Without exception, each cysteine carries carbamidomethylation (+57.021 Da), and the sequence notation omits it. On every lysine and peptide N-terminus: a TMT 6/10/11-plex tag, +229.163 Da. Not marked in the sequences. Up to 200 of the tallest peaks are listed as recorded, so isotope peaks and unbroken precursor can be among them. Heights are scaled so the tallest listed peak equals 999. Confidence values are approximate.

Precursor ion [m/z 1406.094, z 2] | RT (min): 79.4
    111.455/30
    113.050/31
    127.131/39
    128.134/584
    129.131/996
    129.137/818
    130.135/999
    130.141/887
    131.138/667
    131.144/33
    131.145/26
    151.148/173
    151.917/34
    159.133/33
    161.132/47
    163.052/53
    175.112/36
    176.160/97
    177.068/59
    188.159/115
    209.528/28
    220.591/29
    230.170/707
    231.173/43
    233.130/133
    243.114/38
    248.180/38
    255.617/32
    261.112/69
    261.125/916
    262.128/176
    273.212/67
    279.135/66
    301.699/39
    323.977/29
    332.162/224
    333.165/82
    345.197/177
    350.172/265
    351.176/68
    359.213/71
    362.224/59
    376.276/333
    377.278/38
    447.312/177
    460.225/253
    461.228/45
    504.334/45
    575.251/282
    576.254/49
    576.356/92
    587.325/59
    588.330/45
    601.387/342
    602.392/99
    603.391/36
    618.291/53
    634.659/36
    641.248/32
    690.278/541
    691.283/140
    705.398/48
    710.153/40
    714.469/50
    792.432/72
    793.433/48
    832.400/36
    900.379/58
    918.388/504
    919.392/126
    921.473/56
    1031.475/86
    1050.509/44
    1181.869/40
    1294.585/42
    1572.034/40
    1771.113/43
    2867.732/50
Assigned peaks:
127.131,reporter
128.134,reporter
129.131,reporter
129.137,reporter
130.135,reporter
130.141,reporter
131.138,reporter
131.144,reporter
131.145,reporter
230.170,whole tag
231.173,whole tag M+1
345.197,b1
376.276,y1
377.278,y1 M+1
447.312,y2
460.225,b2
461.228,b2 M+1
575.251,b3
576.254,b3 M+1
576.356,y3
690.278,b4
691.283,b4 M+1
705.398,y4
792.432,y5
793.433,y5 M+1
900.379,b6-H2O
918.388,b6
919.392,b6 M+1
921.473,y6
1031.475,b7
1050.509,y7
1294.585,y9
Candidate: DDDDIDLFGS(ph)DDEEESEEAK, fairly high
Chemical formula: C107[13C]8H174N23[15N]2O54P | Calculated monoisotopic mass: 2810.1585 Da | Protein match: Elongation factor 1-beta (EEF1B2, P24534) | Order not shown by the fragments: I5-D6, F8-D11, D12-E13

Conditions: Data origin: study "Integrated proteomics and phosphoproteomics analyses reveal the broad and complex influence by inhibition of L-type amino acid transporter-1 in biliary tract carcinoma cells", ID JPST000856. Sample organism: Homo sapiens. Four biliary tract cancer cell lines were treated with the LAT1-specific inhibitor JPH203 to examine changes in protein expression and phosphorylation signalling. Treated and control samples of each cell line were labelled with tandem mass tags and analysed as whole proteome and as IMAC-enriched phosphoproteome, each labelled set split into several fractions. Conditions of this sample: strain: KKU-100; material: biliary tract cancer cells; extract: IMAC phosphopeptide enrichment. The protein sample was treated with trypsin for digestion. Tandem mass spectra were obtained on Q Exactive.